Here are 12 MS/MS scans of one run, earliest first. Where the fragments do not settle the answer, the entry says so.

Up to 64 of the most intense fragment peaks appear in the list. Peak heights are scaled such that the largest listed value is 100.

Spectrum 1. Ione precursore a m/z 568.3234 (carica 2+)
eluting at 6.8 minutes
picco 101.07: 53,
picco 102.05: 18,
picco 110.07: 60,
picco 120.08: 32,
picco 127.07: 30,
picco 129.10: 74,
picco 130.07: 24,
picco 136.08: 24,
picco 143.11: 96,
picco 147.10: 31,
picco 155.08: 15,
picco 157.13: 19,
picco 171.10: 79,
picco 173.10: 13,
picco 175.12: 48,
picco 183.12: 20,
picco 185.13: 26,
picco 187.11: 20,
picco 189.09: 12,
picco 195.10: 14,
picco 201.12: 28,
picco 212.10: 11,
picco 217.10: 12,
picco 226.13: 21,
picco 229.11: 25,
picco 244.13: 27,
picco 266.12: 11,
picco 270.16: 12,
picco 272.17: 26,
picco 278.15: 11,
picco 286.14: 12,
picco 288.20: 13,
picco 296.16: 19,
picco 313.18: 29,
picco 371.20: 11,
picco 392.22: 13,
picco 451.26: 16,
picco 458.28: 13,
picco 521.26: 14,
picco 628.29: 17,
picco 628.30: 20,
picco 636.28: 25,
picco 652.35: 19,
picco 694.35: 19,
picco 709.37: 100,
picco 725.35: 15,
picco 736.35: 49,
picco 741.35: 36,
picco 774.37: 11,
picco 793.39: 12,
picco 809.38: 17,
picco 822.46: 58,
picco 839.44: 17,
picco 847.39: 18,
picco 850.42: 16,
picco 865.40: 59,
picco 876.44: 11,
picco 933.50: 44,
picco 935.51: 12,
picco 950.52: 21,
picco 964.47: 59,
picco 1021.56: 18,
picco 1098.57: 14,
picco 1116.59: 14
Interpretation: LAQLGGHSVPR at M+1
Assignment confidence: 99%
Measured neutral mass: 1134.632 Da (M+1 peak); Order taken from the database: G6-H7, S8-V9
Fragment annotation: imm Q 101.07, imm H 110.07, y1 175.12, b2 185.13, y2 272.17, b3-NH3 296.16, b3 313.18, y4 458.28, y6 652.35, y7 709.37, y8 822.46, y9-NH3 933.50, y9 950.52, y10 1021.56

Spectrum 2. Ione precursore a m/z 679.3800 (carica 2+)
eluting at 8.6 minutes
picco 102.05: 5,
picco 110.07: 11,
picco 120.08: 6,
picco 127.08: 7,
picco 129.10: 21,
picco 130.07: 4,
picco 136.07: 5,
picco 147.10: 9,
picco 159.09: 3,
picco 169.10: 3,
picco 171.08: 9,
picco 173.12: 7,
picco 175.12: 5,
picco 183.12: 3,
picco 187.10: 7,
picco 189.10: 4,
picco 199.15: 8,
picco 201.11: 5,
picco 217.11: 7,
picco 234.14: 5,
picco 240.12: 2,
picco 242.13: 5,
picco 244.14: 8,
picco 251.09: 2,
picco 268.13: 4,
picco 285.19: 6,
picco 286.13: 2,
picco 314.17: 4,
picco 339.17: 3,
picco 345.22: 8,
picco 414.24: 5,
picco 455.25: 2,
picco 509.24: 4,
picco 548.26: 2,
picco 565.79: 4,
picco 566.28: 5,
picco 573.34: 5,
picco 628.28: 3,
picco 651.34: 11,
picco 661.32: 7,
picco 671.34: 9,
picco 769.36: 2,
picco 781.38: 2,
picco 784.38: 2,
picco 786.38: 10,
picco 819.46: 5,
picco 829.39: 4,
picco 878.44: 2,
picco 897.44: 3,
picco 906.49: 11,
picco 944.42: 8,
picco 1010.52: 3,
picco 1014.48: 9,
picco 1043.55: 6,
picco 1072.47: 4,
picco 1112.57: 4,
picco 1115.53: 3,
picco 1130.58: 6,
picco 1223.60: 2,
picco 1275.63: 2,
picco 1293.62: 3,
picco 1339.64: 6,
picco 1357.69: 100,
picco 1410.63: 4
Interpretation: LISHSGSLTNLSK at M+1
Assignment confidence: 85%
Measured neutral mass: 1356.745 Da (M+1 peak); Order taken from the database: G6-N10, S12-K13
Fragment annotation: imm H 110.07, y2 234.14, y11 2+ 565.79, y8 819.46, y9 906.49, b10 1010.52, y10 1043.55, y11-H2O 1112.57, y11 1130.58

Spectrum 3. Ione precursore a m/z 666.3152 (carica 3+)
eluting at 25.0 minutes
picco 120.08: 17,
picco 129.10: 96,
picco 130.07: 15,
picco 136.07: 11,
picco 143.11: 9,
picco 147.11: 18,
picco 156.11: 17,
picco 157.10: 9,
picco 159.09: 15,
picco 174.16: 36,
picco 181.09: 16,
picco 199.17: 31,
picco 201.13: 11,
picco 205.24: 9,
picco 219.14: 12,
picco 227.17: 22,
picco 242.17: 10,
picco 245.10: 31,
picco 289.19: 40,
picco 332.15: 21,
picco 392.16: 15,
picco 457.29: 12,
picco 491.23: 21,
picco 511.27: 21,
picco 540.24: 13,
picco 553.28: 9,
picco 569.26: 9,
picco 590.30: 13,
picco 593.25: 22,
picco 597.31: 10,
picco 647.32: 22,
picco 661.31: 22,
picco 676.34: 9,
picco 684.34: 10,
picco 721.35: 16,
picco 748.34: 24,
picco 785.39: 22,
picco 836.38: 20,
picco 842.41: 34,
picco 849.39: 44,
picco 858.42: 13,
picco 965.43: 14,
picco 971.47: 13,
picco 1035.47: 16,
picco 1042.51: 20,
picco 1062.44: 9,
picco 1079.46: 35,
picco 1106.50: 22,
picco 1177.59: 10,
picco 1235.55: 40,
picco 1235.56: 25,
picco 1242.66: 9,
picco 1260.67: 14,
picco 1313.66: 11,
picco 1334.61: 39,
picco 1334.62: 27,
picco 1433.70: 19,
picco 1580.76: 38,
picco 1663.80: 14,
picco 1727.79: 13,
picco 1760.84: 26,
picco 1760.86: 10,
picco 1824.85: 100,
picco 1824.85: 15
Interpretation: TAPM[Oxidation]FVVGVNEDKYN[Ammonia-loss]GEK
Assignment confidence: 55%
Other candidates: TAP[Oxidation]MFVVGVNEDKYN[Ammonia-loss]GEK - 15%
The doubt is over which residue is modified.
Measured neutral mass: 1995.924 Da
Fragment annotation for the leading candidate: imm F 120.08, y1-H2O 129.10, y2-NH3 2+ 130.07, imm Y 136.07, int. PM[Oxidation]F 392.16, int. PM[Oxidation]FV 491.23, y9 2+ 540.24, int. PM[Oxidation]FVV 590.30, y5 593.25, int. PM[Oxidation]FVVG 647.32, y6 721.35, y7 836.38, y8 965.43, y9-NH3 1062.44, y9 1079.46, y11 1235.55, y12 1334.62, y13 1433.70, y14 1580.76, y15-CH4SO 1663.80, y15 1727.79, y16-CH4SO 1760.84, y16 1824.85

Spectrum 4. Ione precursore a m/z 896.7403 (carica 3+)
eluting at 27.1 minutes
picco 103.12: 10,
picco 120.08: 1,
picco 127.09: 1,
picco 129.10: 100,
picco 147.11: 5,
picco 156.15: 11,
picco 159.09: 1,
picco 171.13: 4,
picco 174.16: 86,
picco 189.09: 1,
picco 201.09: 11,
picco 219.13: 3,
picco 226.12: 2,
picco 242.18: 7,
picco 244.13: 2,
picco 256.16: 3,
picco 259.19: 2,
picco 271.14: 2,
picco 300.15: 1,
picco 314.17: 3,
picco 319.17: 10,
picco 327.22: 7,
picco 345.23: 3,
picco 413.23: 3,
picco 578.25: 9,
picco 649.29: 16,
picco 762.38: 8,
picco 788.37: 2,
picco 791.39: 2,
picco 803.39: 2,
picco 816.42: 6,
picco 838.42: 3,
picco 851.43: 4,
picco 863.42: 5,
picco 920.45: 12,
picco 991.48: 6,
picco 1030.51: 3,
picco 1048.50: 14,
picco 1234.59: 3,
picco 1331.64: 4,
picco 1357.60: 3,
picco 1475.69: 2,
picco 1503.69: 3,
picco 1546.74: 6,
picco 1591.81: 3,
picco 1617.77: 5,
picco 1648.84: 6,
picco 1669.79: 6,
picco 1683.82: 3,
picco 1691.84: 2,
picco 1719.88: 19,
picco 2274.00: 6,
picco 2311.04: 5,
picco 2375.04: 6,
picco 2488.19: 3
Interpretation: AELTNM[Oxidation]DEVHGGSPWGAGTIAGSDGSR
Assignment confidence: 98%
Precursor mass error: +4.1 ppm; Measured neutral mass: 2687.199 Da; Peptide ends: one end was not made by the enzyme; Order taken from the database: A1-L3, N5-V9, H10-G11, G12-S13, G22-D24, G25-R27
Fragment annotation: b3 314.17, y3 319.17, y6 578.25, y7 649.29, y8 762.38, y9 863.42, y10 920.45, y11 991.48, y12-H2O 1030.51, y12 1048.50, y13 1234.59, y14 1331.64, y16 1475.69, y18 1669.79, y23 2274.00, y24-CH4SO 2311.04, y24 2375.04

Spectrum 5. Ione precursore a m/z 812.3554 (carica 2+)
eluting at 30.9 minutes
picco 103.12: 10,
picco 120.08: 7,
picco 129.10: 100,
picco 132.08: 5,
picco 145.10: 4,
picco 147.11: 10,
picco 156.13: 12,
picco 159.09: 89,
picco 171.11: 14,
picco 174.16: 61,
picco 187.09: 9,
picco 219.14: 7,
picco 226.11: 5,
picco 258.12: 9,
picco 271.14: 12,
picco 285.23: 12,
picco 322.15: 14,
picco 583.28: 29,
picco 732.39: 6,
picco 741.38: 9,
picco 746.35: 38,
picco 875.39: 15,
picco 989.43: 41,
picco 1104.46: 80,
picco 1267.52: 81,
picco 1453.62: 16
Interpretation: VAWYDNEYGYSTR
Assignment confidence: 99%
Precursor mass error: -2.4 ppm; Measured neutral mass: 1622.696 Da; Peptide ends: one end was not made by the enzyme; Order taken from the database: V1-A2, G9-R13
Fragment annotation: imm W 159.09, b2 171.11, int. AW 258.12, y5 583.28, y6 746.35, y7 875.39, y8 989.43, y9 1104.46, y10 1267.52, y11 1453.62

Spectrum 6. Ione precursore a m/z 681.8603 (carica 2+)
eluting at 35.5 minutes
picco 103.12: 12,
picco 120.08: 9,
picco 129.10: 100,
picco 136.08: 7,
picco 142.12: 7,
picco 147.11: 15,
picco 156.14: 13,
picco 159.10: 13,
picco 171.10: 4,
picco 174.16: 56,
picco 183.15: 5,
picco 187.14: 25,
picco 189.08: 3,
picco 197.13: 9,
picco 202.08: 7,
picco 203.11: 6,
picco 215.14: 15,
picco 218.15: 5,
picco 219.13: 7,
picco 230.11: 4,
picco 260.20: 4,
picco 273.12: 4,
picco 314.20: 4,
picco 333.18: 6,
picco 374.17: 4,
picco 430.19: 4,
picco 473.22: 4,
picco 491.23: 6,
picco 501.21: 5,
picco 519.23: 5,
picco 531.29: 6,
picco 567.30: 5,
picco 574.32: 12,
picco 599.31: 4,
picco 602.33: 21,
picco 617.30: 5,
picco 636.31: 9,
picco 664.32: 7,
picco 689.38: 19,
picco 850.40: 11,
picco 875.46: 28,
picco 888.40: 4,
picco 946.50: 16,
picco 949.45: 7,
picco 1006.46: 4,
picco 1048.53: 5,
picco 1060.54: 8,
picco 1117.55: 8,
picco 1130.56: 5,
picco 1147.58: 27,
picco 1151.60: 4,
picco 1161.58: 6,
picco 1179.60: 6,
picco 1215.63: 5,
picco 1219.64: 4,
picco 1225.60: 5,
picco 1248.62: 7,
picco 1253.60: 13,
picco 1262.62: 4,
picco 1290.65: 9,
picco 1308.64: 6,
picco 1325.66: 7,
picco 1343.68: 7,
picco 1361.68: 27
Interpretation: ITSNAWDSNLIK at M+1
Assignment confidence: 99%
Measured neutral mass: 1361.706 Da (M+1 peak); Order taken from the database: D7-L10, I11-K12
Fragment annotation: y1-H2O 129.10, b2-H2O 197.13, b2 215.14, y2 260.20, y6 689.38, y7 875.46, y8 946.50, y9 1060.54, y10 1147.58, y11 1248.62

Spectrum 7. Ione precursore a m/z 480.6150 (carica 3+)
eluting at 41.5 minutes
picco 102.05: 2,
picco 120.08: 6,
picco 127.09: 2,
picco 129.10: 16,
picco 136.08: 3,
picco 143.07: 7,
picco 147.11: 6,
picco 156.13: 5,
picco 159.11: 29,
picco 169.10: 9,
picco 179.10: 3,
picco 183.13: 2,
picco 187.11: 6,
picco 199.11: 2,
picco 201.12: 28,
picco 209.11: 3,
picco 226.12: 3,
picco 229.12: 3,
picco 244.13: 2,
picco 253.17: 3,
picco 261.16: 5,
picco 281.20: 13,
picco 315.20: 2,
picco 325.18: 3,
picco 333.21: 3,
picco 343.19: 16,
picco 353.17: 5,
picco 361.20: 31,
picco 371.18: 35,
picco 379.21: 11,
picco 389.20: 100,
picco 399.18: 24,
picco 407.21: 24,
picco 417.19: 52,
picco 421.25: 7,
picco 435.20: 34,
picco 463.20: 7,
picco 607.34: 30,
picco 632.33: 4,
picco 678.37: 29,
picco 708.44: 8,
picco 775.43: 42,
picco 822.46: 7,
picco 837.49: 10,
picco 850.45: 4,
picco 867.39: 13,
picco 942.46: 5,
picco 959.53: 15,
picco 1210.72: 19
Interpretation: DIIRPIVEEINK at M+1
Assignment confidence: 80%
Measured neutral mass: 1438.823 Da (M+1 peak)
Fragment annotation: imm E 102.05, y1-H2O 129.10, y1 147.11, a2 201.12, b2 229.12, y2-NH3 244.13, y2 261.16, y5 632.33, b6 708.44, y10 1210.72

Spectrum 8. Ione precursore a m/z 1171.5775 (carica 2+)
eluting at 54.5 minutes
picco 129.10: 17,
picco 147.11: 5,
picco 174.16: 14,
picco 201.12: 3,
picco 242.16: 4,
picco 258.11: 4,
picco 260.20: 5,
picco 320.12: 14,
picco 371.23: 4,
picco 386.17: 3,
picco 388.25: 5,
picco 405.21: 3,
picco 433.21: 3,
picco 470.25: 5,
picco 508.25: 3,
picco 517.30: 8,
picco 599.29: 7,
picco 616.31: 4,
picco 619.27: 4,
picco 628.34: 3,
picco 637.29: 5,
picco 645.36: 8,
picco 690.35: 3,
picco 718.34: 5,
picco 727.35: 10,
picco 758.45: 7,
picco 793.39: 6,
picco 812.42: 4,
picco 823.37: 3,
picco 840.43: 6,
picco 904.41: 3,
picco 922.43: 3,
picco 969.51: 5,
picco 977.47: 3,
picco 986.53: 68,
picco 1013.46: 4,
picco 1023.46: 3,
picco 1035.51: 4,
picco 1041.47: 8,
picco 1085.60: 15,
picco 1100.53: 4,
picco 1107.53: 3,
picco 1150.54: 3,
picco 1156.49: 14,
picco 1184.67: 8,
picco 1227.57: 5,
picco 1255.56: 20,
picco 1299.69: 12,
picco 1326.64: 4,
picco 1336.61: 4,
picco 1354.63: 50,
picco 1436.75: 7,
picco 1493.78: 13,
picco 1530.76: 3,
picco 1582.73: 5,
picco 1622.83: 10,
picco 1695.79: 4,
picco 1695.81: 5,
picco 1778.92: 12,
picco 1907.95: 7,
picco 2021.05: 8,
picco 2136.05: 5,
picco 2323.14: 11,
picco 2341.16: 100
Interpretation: GFDIEGVEGHDVVPMLQEQIK at M+2
Assignment confidence: 99%
Measured neutral mass: 2341.140 Da (M+2 peak); Order taken from the database: G1-F2, P14-M15, I20-K21
Fragment annotation: y2 260.20, b3 320.12, y3-NH3 371.23, int. QEQ 386.17, y3 388.25, a4 405.21, b4 433.21, int. PMLQ 470.25, y4 517.30, int. PMLQE 599.29, b6 619.27, y5-NH3 628.34, y5 645.36, a7 690.35, b7 718.34, int. PMLQEQ 727.35, y6 758.45, b9 904.41, y8-NH3 969.51, y8 986.53, b10-H2O 1023.46, b10 1041.47, y9 1085.60, b11 1156.49, y10 1184.67, a12 1227.57, b12 1255.56, y11 1299.69, a13 1326.64, b13-H2O 1336.61, b13 1354.63, y12 1436.75, y13 1493.78, b15 1582.73, y14 1622.83, b16 1695.81, y16 1778.92, y17 1907.95, y18 2021.05, y19 2136.05

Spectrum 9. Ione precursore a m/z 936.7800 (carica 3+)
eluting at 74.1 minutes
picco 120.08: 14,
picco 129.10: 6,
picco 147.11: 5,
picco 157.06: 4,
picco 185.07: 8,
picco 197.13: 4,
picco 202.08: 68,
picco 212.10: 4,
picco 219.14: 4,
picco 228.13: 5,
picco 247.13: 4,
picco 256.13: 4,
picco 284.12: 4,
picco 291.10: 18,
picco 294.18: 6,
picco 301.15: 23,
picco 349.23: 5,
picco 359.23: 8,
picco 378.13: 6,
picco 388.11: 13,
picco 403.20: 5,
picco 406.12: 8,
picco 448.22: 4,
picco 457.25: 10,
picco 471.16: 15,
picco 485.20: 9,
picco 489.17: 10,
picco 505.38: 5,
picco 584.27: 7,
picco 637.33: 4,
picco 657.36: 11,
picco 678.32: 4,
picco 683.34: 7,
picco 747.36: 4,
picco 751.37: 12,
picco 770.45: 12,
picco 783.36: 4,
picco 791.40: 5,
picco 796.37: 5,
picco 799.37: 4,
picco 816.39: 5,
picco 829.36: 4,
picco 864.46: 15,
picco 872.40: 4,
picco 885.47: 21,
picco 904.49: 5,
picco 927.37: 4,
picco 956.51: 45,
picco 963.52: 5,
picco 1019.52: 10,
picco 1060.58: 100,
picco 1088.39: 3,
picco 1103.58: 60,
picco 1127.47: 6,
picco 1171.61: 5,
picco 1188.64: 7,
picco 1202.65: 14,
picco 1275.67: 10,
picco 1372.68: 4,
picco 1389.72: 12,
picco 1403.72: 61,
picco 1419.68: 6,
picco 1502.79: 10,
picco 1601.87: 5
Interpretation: RTEYQLLDIDDGFLSLMNM[Oxidation]DGDTK at M+2
Assignment confidence: 25%
Other candidates: RTEYQLLDIDDGFLSLM[Oxidation]NMDGDTK at M+2 - 20%
The doubt is over which residue is modified.
Measured neutral mass: 2807.318 Da (M+2 peak)
Fragment annotation for the leading candidate: imm F 120.08, b5 678.32, b6 791.40, b7 904.49, y8 927.37, b8 1019.52, y10 1127.47, b12 1419.68

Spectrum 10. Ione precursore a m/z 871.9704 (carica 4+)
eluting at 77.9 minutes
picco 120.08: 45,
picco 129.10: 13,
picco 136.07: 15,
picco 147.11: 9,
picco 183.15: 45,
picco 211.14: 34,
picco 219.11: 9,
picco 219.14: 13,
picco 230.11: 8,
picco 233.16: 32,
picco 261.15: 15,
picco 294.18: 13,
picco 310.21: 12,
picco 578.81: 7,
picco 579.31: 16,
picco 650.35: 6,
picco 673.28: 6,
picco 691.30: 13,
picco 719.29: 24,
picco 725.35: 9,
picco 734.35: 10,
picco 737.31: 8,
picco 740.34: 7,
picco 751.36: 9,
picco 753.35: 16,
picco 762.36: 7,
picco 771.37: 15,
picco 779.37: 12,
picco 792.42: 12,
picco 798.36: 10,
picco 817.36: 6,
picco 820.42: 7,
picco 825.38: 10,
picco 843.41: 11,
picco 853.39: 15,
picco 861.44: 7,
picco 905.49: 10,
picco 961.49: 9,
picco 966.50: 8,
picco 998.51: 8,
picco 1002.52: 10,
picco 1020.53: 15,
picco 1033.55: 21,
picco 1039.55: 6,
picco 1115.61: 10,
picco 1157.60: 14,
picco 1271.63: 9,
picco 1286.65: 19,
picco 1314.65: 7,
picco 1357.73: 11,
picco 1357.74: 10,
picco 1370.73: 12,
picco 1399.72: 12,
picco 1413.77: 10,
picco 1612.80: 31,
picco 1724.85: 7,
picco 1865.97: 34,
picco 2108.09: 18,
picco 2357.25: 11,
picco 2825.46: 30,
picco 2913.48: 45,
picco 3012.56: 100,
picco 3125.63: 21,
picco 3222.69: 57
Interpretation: FLPIVSPFHSHLLEPANALIEHDLAAAGVEFK at M+2
Assignment confidence: 98%
Measured neutral mass: 3483.852 Da (M+2 peak); Order taken from the database: F1-L2, S6-L12, L13-E14, P15-L19, D23-L24, G28-E30
Fragment annotation: imm F 120.08, y1-H2O 129.10, y1 147.11, int. LP-CO 183.15, int. LP 211.14, a2 233.16, y2 294.18, int. PIV 310.21, y5 579.31, y6 650.35, y8 792.42, y10-H2O 1002.52, y10 1020.53, b19-H2O 2+ 1033.55, y11 1157.60, y12 1286.65, b12-H2O 1357.74, y13 1399.72, y18 1865.97, y20 2108.09, y27 2913.48, y28 3012.56, y29 3125.63, y30 3222.69

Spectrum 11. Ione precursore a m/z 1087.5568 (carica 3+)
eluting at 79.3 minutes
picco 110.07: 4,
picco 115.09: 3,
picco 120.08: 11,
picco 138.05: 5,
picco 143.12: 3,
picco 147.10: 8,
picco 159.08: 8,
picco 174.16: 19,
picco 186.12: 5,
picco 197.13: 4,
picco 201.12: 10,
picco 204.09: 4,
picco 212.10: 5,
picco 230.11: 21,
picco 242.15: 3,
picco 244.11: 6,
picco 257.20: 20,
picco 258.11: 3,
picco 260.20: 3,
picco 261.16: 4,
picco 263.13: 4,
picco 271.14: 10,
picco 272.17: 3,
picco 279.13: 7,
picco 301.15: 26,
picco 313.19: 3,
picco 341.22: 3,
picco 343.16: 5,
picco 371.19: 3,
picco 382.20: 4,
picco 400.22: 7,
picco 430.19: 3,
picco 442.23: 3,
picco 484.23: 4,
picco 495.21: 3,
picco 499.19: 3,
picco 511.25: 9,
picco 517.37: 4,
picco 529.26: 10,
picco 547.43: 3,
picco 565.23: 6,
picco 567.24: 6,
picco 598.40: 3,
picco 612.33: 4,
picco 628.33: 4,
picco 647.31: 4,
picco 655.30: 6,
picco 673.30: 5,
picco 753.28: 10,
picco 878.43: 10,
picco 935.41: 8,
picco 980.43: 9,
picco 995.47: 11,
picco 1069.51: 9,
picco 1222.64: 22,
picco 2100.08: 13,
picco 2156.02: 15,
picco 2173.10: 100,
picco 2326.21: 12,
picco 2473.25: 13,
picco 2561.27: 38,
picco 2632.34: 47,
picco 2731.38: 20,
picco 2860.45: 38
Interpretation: SAAAVEVASFLNGNIIEHDVPEEFFANLKK at M+1
Assignment confidence: 55%
Other candidates: SAAAVEVASFLN[Deamidated]GNIIEHDVPEEFFANLKK - 30%
The 1 Da shift has two readings: isotope or deamidation.
Measured neutral mass: 3259.649 Da (M+1 peak)
Fragment annotation for the leading candidate: imm H 110.07, imm F 120.08, int. VP 197.13, b3-H2O 212.10, b3 230.11, int. AAV 242.15, y2-H2O 257.20, b4 301.15, int. AAAV 313.19, int. NII 341.22, b5-H2O 382.20, b5 400.22, b6-H2O 511.25, b6 529.26, b7 628.33, y10 1222.64, y18 2100.08, y22 2561.27, y23 2632.34, y24 2731.38, y25 2860.45

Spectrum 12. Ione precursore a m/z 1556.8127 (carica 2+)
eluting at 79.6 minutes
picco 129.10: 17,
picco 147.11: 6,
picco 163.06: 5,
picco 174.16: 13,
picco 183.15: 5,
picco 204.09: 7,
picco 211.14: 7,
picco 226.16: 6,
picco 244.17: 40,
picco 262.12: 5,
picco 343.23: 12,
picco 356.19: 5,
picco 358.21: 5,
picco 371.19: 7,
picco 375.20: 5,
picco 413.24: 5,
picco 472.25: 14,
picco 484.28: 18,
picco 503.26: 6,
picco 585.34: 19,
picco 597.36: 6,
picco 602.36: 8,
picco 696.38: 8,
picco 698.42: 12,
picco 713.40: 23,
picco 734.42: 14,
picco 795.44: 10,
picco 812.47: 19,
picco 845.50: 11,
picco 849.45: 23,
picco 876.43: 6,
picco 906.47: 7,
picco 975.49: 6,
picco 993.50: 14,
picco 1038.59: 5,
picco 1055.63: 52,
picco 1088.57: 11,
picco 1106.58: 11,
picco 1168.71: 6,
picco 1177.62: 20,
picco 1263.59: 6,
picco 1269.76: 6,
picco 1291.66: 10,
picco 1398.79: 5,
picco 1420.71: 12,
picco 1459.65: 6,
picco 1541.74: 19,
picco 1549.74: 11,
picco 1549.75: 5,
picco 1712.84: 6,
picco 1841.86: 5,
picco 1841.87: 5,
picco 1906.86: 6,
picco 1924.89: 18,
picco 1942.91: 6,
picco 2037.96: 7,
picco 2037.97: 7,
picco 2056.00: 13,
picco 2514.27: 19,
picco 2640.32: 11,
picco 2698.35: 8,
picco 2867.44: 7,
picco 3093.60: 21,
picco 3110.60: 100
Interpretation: AILDAIHDGSLANEEYETLPIFNLQVPK at M+2
Assignment confidence: 98%
Measured neutral mass: 3111.611 Da (M+2 peak); Order taken from the database: A1-D4, P20-I21, N23-L24
Fragment annotation: y1-H2O 129.10, y1 147.11, int. LP-CO 183.15, int. LP 211.14, y2-H2O 226.16, y2 244.17, int. FN 262.12, y3 343.23, int. NLQ 356.19, int. PIF 358.21, b4 413.24, int. PIFN 472.25, b5 484.28, int. FNLQ 503.26, int. PIFNL 585.34, b6 597.36, y6 698.42, int. PIFNLQ 713.40, b7 734.42, y7 845.50, b8 849.45, b9 906.47, b10-H2O 975.49, b10 993.50, y9-NH3 1038.59, y9 1055.63, b11-H2O 1088.57, b11 1106.58, y10 1168.71, b12 1177.62, y11 1269.76, b13 1291.66, y12 1398.79, b14 1420.71, b15 1549.75, b17 1841.86, b18-H2O 1924.89, b18 1942.91, b19-H2O 2037.97, b19 2056.00, y22 2514.27, b24 2640.32, y24 2698.35, b26 2867.44, precursor 3110.60

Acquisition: The protein sample was treated with trypsin for digestion.